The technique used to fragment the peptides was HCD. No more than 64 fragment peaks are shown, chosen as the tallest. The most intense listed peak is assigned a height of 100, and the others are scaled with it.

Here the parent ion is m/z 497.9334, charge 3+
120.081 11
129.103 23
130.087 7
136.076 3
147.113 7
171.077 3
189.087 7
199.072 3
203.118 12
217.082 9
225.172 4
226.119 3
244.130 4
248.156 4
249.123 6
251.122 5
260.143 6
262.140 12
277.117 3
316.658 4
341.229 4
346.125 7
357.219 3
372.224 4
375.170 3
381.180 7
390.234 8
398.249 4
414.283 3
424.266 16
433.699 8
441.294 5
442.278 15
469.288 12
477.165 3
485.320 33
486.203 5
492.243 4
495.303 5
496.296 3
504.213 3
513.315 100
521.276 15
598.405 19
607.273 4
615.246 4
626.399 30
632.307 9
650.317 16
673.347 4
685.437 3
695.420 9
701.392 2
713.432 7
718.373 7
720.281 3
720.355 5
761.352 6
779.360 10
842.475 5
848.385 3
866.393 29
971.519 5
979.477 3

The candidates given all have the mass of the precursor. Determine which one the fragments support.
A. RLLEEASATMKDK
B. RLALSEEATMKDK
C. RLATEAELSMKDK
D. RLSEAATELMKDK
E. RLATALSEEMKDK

RLATALSEEMKDK, labeled E.

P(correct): 99%
Explained peaks: 129.103 -> y_1-H2O; 130.087 -> y_1-NH3; 147.113 -> y_1; 189.087 -> SE-CO internal; 199.072 -> SE-H2O internal; 217.082 -> SE internal; 244.130 -> y_2-H2O; 248.156 -> b_5-H2O++; 260.143 -> MK internal; 262.140 -> y_2; 316.658 -> y_5-H2O++; 341.229 -> b_3; 346.125 -> SEE internal; 357.219 -> b_7++; 372.224 -> y_3-H2O; 375.170 -> MKD internal; 381.180 -> y_6-H2O++; 390.234 -> y_3; 414.283 -> a_4; 424.266 -> b_4-H2O; 433.699 -> y_7++; 442.278 -> b_4; 477.165 -> SEEM internal; 485.320 -> a_5; 495.303 -> b_5-H2O; 504.213 -> EMKD internal; 513.315 -> b_5; 521.276 -> y_4; 598.405 -> a_6; 626.399 -> b_6; 632.307 -> y_5-H2O; 650.317 -> y_5; 673.347 -> b_12++; 685.437 -> a_7; 695.420 -> b_7-H2O; 713.432 -> b_7; 761.352 -> y_6-H2O; 779.360 -> y_6; 842.475 -> b_8; 848.385 -> y_7-H2O; 866.393 -> y_7; 971.519 -> b_9; 979.477 -> y_8